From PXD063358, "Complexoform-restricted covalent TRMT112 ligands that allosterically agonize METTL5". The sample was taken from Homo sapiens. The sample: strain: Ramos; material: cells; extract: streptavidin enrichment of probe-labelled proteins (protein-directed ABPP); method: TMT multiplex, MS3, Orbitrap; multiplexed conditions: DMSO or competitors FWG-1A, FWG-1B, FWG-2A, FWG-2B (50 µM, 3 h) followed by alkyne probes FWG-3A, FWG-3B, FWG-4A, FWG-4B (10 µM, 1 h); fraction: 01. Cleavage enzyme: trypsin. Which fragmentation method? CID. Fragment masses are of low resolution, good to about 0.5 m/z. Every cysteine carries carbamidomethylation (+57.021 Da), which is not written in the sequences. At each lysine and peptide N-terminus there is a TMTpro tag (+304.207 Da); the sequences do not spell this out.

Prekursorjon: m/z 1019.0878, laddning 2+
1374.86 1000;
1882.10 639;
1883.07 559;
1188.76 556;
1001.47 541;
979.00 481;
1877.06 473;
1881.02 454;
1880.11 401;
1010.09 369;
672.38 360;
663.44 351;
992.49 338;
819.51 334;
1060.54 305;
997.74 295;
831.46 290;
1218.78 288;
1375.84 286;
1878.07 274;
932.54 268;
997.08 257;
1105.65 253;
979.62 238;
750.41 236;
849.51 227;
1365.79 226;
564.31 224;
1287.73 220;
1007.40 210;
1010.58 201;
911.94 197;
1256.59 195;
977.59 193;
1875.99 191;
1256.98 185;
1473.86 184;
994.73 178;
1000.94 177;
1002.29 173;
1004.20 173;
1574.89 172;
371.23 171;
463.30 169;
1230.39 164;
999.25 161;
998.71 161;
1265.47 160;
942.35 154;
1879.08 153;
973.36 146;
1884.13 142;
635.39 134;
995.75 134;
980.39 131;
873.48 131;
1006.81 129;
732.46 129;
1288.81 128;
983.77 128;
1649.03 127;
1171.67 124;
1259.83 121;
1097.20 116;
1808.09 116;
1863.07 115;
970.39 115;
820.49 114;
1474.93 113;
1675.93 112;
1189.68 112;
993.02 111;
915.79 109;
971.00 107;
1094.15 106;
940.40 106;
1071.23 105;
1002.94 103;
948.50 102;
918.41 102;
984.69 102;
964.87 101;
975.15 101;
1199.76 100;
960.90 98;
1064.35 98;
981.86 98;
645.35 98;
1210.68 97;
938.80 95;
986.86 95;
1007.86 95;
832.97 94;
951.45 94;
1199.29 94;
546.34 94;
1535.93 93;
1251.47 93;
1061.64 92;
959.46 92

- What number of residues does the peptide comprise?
  Residue count: 16.

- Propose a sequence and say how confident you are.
  GTTVSVQQLFSTLPVR (prob. 99%)

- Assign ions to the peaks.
  371.23 (y3+); 463.30 (b2+); 546.34 (b3-H2O+); 564.31 (b3+); 645.35 (b4-H2O+); 663.44 (b4+); 672.38 (y6+); 732.46 (b5-H2O+); 750.41 (b5+); 819.51 (y7+); 820.49 (y7+ 13C); 831.46 (b6-H2O+); 849.51 (b6+); 932.54 (y8+); 959.46 (b7-H2O+); 977.59 (b7+); 1010.09 (prec-H2O++); 1060.54 (y9+); 1061.64 (y9+ 13C); 1105.65 (b8+); 1171.67 (y10-NH3+); 1188.76 (y10+); 1189.68 (y10+ 13C); 1218.78 (b9+); 1287.73 (y11+); 1288.81 (y11+ 13C); 1365.79 (b10+); 1374.86 (y12+); 1375.84 (y12+ 13C); 1473.86 (y13+); 1474.93 (y13+ 13C); 1535.93 (b12-H2O+); 1574.89 (y14+); 1649.03 (b13-H2O+); 1675.93 (y15+); 1863.07 (b15+)

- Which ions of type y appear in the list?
  y3, y6, y7, y8, y9, y10, y11, y12, y13, y14 and y15.